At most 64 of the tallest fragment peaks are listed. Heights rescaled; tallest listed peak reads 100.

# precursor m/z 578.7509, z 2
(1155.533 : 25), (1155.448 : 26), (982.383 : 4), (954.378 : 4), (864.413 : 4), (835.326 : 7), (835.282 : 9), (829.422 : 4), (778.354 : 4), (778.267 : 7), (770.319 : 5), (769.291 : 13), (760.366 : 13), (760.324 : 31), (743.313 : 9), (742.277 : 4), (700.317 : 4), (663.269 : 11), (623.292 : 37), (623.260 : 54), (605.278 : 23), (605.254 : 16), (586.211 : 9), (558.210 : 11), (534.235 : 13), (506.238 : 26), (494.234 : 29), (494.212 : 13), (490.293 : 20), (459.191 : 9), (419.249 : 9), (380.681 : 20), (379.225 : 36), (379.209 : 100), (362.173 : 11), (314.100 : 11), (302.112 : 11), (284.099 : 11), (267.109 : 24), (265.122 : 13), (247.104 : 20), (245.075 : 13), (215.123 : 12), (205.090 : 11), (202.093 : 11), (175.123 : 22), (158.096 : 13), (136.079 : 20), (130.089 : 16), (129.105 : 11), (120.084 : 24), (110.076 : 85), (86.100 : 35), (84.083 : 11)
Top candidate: (-17.03)-QGDLHEDGFR [near certain, 99%]
Monoisotopic mass: 1155.4945 Da
Mass error: -6.3 ppm
Share of listed intensity explained: 23%
Cleavages seen: 6 of 9
Stretches of unproven order: Q1-L4
Assignments: y3 (379.21); y4 (494.23); b5 (534.24); y5-18 (605.28); b6 (663.27); y6-17 (743.31); y6 (760.32); b8 (835.33); b9 (982.38)

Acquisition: Protein cleavage by trypsin.